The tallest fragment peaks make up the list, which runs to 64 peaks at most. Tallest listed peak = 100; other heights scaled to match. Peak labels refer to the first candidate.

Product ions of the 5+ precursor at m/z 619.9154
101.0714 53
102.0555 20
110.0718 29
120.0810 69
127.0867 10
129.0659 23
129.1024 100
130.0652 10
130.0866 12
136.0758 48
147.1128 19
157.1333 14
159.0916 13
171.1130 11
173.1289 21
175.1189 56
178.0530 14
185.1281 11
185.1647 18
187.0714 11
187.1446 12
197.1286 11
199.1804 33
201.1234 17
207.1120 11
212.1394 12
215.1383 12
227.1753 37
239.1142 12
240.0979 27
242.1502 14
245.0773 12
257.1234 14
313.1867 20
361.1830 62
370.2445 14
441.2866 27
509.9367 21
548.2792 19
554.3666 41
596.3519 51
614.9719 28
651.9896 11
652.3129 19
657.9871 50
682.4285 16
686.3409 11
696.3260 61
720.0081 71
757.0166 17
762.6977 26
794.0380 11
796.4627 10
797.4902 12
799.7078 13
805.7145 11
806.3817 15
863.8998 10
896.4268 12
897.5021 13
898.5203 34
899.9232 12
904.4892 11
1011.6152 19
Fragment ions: y1 (175.12); y3 (361.18); y13 3+ (509.94); y14 3+ (548.28); y16 3+ (614.97); y17 3+ (657.99); y18 3+ (696.33); y19 3+ (720.01); y20 3+ (762.70); b3 (370.24); b4 (441.29); b5 (554.37); b6 (682.43); b4-H2O 2+ (212.14); internal AQG (257.12); internal IQA (313.19); immonium Q (101.07); immonium E (102.06)
Peptide: KIQALQQQADEAEDRAQGLQRELDGER
Probability correct: 0.99
Next best: none found
PTMs: none | Precursor error: +0.5 ppm | Measured neutral mass: 3094.541 Da | Residues whose order the peaks leave open: K1-Q3, A12-E13, R15-D24, G25-E26

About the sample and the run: Sample species: Homo sapiens. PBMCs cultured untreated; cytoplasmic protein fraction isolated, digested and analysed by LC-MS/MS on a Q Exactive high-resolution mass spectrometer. The digesting enzyme was trypsin. Precursors were fragmented using HCD.